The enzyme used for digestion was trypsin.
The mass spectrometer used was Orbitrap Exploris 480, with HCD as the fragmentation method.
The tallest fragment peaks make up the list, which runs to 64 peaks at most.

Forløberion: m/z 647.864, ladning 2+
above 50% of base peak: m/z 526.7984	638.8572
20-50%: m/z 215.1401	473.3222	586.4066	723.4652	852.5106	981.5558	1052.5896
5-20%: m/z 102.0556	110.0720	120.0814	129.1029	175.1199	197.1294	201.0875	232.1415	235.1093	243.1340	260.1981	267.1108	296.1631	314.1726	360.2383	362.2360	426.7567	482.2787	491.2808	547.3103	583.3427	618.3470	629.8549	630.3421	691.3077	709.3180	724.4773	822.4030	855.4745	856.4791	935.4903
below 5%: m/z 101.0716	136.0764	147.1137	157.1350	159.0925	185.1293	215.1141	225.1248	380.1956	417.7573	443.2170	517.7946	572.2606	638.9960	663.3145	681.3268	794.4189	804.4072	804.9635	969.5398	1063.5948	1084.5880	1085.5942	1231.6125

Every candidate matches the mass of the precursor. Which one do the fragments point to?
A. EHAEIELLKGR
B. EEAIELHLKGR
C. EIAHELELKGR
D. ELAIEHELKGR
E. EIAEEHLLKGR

EIAEEHLLKGR, labeled E. Number of matched b and y ions: 11 for A, 14 for B, 14 for C, 14 for D and 22 for E.

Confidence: very high, 99%
Fragment annotation: 102.0556 -> a1 | 110.0720 -> immonium H | 157.1350 -> internal IA-28 | 175.1199 -> y1 | 185.1293 -> internal IA | 201.0875 -> internal AE | 215.1141 -> y2-17 | 215.1401 -> a2 | 225.1248 -> b2-18 | 232.1415 -> y2 | 243.1340 -> b2 | 267.1108 -> internal EH | 296.1631 -> b3-18 | 314.1726 -> b3 | 360.2383 -> y3 | 362.2360 -> y6^2+ | 380.1956 -> internal EHL | 417.7573 -> y7-18^2+ | 426.7567 -> y7^2+ | 443.2170 -> b4 | 473.3222 -> y4 | 482.2787 -> y8-18^2+ | 491.2808 -> y8^2+ | 517.7946 -> y9-18^2+ | 526.7984 -> y9^2+ | 572.2606 -> b5 | 583.3427 -> y10^2+ | 586.4066 -> y5 | 638.8572 -> parent-18^2+ | 681.3268 -> a6 | 691.3077 -> b6-18 | 709.3180 -> b6 | 723.4652 -> y6 | 822.4030 -> b7 | 852.5106 -> y7 | 935.4903 -> b8 | 981.5558 -> y8 | 1052.5896 -> y9 | 1063.5948 -> b9